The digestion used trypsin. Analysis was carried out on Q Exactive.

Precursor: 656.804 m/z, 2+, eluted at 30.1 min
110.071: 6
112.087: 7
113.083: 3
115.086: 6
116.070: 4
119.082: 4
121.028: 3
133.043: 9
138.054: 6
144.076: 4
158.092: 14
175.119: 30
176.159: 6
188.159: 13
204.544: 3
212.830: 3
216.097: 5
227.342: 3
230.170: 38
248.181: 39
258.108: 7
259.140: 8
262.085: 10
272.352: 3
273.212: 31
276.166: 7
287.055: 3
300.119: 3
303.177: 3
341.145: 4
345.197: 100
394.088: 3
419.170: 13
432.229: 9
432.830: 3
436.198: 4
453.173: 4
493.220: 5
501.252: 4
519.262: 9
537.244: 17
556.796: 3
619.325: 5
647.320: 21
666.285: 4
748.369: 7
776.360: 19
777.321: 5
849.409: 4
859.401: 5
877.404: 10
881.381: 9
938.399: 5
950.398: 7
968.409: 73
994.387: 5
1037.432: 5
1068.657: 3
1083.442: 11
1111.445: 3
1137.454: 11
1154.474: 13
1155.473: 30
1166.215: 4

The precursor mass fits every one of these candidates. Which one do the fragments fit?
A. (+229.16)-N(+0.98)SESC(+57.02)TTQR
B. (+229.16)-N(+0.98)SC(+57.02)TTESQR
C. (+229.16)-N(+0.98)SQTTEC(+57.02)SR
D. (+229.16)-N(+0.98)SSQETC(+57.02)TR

Option: D; peptide: (+229.16)-N(+0.98)SSQETC(+57.02)TR. Series b and y, matched ions: 6 for A, 7 for B, 5 for C and 14 for D.

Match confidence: 99%
Peak assignments: 112.087: Imm-R-NH3 | 133.043: Imm-C(cam) | 158.092: y1-NH3 | 175.119: y1 | 216.097: SQ internal | 230.170: intact tag | 258.108: QE internal | 259.140: y2-NH3 | 262.085: TC(+57.02) internal | 276.166: y2 | 345.197: b1 | 419.170: y3-NH3 | 432.229: b2 | 436.198: y3 | 501.252: b3-H2O | 519.262: b3 | 537.244: y4 | 619.325: a4 | 647.320: b4 | 666.285: y5 | 748.369: a5 | 776.360: b5 | 777.321: y6-NH3 | 849.409: a6 | 859.401: b6-H2O | 877.404: b6 | 881.381: y7 | 950.398: y8-H2O | 968.409: y8 | 1037.432: b7